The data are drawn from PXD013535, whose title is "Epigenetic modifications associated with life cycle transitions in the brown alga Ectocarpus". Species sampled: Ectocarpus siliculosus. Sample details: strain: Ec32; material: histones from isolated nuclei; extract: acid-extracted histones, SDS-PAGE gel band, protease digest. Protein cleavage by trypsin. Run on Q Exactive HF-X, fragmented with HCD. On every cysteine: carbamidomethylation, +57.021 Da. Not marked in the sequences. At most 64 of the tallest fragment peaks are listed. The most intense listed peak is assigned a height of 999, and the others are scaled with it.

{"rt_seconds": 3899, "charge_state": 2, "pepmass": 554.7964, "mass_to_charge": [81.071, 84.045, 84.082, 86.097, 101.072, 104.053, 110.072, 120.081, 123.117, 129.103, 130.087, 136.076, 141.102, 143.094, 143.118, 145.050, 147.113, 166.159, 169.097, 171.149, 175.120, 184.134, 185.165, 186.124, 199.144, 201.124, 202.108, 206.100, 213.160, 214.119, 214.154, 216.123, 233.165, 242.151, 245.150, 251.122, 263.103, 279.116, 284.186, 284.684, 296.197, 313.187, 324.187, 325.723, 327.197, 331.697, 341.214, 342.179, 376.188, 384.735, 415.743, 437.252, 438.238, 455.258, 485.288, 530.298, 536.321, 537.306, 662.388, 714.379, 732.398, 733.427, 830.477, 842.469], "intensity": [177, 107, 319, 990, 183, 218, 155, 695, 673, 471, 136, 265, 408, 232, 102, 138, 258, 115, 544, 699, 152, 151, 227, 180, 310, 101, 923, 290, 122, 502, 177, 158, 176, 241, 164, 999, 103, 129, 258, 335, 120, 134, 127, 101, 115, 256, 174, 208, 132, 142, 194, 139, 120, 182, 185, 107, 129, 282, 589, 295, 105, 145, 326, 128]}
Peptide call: MFPAPAFTVK - strong, 90%
PTMs: none | Chemical formula: C54H81N11O12S | Matched intensity: 28% | Bond coverage: 4 of 9 | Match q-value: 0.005 | Source protein: Hydroperoxide bicyclase CYP5164A3, mitochondrial (HPB, D8LQS7) | Position in protein: 366-375 | Taxon: Ectocarpus siliculosus
Matched peaks:
a2+	251.12
immonium F	120.08
y6+	662.39
y1-H2O+	129.10
y8+	830.48
immonium K-NH3	84.08
y1+	147.11
y6++	331.70
immonium M	104.05
y8++	415.74
y7+	733.43
y1-NH3+	130.09
b2+	279.12